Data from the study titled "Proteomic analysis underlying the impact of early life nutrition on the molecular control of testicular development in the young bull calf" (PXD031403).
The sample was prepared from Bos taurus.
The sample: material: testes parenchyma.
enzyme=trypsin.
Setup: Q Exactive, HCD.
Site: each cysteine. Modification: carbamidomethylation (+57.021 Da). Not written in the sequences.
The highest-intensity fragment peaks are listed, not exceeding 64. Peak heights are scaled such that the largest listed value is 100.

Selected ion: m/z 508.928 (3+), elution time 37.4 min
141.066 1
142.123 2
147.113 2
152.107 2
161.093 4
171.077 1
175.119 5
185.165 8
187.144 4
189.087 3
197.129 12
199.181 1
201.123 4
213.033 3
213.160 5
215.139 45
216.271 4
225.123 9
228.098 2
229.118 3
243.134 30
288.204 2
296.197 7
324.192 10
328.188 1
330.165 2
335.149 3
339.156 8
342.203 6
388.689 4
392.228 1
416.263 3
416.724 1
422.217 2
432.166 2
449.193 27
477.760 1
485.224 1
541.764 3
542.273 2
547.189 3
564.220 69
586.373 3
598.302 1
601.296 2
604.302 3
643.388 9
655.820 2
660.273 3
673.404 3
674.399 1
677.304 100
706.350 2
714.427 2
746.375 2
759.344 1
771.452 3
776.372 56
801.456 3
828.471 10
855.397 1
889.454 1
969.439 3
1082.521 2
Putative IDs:
1. LTDIINNDHENVK (0.99)
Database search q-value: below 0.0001
Order not shown by the fragments: N7-V12
Annotated peaks:
ion	m/z
y1	147.113
a2	187.144
b2-H2O	197.129
b2	215.139
b3	330.165
y8++	485.224
y9++	541.764
y10++	598.302
y11++	655.820
y12++	706.350
y7	855.397
y8	969.439
y9	1082.521
Looks chimeric with: ELVLDNCR [z=2] - y1 175.119, b2 243.134, y2 335.149, b3 342.203, y3 449.193, y4 564.220, y5 677.304, y6 776.372, y7 889.454